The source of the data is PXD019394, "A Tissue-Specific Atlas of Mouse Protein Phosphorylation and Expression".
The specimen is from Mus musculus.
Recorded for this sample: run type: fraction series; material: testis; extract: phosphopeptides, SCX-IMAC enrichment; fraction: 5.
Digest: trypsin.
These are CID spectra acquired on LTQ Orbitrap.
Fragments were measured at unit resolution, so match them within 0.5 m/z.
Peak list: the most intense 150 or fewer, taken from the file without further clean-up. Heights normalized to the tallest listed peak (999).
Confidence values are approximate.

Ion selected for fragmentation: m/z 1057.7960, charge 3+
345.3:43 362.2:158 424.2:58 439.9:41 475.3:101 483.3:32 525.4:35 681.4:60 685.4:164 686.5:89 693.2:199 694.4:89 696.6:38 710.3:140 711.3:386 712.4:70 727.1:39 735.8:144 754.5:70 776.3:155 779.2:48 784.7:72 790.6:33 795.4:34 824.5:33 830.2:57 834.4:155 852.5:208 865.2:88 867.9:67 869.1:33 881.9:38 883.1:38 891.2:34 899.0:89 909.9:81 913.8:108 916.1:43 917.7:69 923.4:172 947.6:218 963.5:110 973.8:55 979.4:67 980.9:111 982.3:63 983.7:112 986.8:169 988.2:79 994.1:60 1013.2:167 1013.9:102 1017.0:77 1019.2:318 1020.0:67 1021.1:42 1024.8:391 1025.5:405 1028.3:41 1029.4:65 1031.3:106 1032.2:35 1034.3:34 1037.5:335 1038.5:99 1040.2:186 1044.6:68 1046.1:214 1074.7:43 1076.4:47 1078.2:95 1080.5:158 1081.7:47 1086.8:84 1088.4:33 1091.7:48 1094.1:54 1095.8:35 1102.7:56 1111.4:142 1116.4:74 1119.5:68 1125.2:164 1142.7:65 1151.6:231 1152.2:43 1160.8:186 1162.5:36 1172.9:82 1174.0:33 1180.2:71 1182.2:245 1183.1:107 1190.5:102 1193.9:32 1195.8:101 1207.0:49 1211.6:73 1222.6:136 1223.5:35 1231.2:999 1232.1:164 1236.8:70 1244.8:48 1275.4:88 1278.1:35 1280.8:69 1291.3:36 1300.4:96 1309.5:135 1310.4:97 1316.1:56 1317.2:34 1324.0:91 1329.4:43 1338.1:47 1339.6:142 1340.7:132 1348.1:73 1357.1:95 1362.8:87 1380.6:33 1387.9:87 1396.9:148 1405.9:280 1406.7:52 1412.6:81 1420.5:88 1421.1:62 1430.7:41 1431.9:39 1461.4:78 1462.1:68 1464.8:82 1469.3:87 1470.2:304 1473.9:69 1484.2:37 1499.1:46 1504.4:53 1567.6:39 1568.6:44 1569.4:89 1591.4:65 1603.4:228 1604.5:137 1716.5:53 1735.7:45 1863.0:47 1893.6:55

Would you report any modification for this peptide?
Yes. Reportable: phosphorylation on S11 and phosphorylation on S21.

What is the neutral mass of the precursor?
3170.366 Da, from (m/z − 1.00728) × 3.

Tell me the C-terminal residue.
That is lysine (K).

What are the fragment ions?
362.2 y3 | 424.2 b4 | 475.3 y4 | 525.4 b5 | 685.4 y6 | 686.5 y6 M+1 | 711.3 b6 | 712.4 b6 M+1 | 735.8 y13-H3PO4++ | 754.5 y7-H3PO4 | 834.4 y14++ or y7-H2O | 852.5 y7 | 867.9 b15++ | 883.1 b16-H3PO4++ | 899.0 y15++ | 923.4 b8 | 947.6 y16++ | 963.5 y8-H2O | 1025.5 parent-H3PO4+++ | 1031.3 y17++ | 1037.5 b18-H2O++ | 1080.5 y9 | 1111.4 b10 | 1125.2 y19++ | 1151.6 b20-H2O++ | 1160.8 b20++ | 1182.2 y21-H3PO4++ or y20++ | 1190.5 y10-H2O | 1211.6 y11-H3PO4 | 1231.2 y21++ | 1275.4 y22-H3PO4++ | 1300.4 b23-H3PO4++ | 1309.5 y11 | 1310.4 y11 M+1 | 1324.0 y22++ | 1339.6 y12-H3PO4 | 1340.7 y12-H3PO4 M+1 | 1405.9 b24++ | 1420.5 b25-H3PO4++ or y12-NH3

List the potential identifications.
GHTQTWPDTSS[+79.9663]PEVMQTQVES[+79.9663]PLLQSK 0.90; GHTQTWPDTS[+79.9663]SPEVMQTQVES[+79.9663]PLLQSK 0.10
The fragments leave the site open.

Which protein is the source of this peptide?
Serine/arginine repetitive matrix protein 2 (Srrm2, Q8BTI8), residues 1028 to 1054.

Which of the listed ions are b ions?
b4, b5, b6, b8, b10, b15, b20 and b24.